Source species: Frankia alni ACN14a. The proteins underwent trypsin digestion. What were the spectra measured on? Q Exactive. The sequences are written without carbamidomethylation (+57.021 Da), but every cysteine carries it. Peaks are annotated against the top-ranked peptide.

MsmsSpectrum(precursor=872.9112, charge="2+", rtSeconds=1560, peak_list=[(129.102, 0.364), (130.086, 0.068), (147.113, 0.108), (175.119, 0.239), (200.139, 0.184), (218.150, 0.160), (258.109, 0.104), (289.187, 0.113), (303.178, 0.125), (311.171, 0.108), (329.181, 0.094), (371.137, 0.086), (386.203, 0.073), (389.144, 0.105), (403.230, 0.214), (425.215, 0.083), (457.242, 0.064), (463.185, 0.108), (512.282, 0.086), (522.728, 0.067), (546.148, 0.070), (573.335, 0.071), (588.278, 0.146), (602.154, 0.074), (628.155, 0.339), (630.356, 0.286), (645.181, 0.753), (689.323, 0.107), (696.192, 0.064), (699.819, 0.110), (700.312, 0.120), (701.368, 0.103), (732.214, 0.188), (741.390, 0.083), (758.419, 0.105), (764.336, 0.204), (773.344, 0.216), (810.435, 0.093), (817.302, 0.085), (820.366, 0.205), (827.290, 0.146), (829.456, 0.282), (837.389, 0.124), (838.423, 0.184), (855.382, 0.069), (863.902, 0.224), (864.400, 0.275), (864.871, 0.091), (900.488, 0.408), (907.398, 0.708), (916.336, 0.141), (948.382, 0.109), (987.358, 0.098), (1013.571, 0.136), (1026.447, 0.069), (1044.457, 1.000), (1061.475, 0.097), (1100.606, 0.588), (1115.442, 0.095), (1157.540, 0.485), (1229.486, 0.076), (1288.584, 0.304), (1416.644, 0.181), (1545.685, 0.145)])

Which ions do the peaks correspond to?
y1 +R: 175.119
y3 +SY: 425.215
y5 +TY: 689.323
y6 +M: 820.366
y7 +S: 907.398
y8 +H: 1044.457
y8++: 522.728
y10 +ML: 1288.584
y11 +Q: 1416.644
y12 +E: 1545.685
y12++: 773.344
y13++ +K: 837.389
b2 +AK: 200.139
b3 +E: 329.181
b4 +Q: 457.242
b5 +M: 588.278
b6 +L: 701.368
b7 +H: 838.423
b10 +SMT: 1157.540
y8-H2O: 1026.447
y11-H2O++: 699.819
y11-NH3++: 700.312
y12-H2O++: 764.336
b3-H2O: 311.171
a7: 810.435
parent-H2O++: 863.902
parent-NH3++: 864.400
int(EQ): 258.109
int(KEQ): 386.203

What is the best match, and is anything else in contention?
AKEQMLHSMTYSYR, 99%

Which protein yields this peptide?
Large ribosomal subunit protein bL20 (rplT, Q0RFA0), residues 35 to 48.

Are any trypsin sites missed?
The missed-cleavage count is 1, with no cut after K2.

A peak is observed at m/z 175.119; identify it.
The peak at m/z 175.119 comes from y1, that is, the last residue (R), charge 1+.